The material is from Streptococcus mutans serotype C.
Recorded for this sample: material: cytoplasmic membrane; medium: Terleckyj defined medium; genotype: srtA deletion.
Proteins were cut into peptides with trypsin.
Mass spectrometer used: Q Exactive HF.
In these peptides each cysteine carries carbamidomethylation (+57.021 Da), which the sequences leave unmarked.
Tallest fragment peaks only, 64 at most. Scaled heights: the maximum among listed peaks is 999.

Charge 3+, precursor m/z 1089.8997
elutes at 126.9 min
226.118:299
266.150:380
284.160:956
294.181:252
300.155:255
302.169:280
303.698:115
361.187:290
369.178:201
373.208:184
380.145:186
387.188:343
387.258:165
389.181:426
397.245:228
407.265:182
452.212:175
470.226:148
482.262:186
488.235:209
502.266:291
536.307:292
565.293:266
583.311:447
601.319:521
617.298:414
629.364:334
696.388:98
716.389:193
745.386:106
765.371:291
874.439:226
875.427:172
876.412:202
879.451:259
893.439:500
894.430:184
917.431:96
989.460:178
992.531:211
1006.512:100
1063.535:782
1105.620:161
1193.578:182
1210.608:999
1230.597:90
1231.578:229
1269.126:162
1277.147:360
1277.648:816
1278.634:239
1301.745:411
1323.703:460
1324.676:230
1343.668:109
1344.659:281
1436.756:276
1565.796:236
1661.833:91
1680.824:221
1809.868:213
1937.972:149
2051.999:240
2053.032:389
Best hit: ITSIADIPAGYIDKEN[Deamidated]ELIFGIQNDELFK
Certainty: low
Runners-up: ITSIADIPAGYIDKENELIFGIQNDELFK as its M+1 isotope [low]
The 1 Da shift has two readings: isotope or deamidation.
Organism: Streptococcus mutans
Precursor neutral mass: 3266.677 Da
Ion assignments under the best match: {"226.118": "PAG internal", "284.160": "b3-H2O", "294.181": "y2", "300.155": "IAD internal", "302.169": "b3", "373.208": "TSIA internal", "387.188": "SIAD internal", "389.181": "PAGY internal", "397.245": "b4-H2O", "407.265": "y3", "502.266": "PAGYI internal", "536.307": "y4", "583.311": "b6-H2O", "601.319": "b6", "696.388": "b7-H2O", "765.371": "y6", "875.427": "y7-H2O", "876.412": "y7-NH3", "893.439": "y7", "1006.512": "y8", "1063.535": "y9", "1193.578": "y20^2", "1210.608": "y10", "1269.126": "y22-NH3^2", "1277.648": "y22^2", "1323.703": "y11", "1436.756": "y12", "1565.796": "y13", "1680.824": "y14", "1809.868": "y15", "1937.972": "y16", "2053.032": "y17"}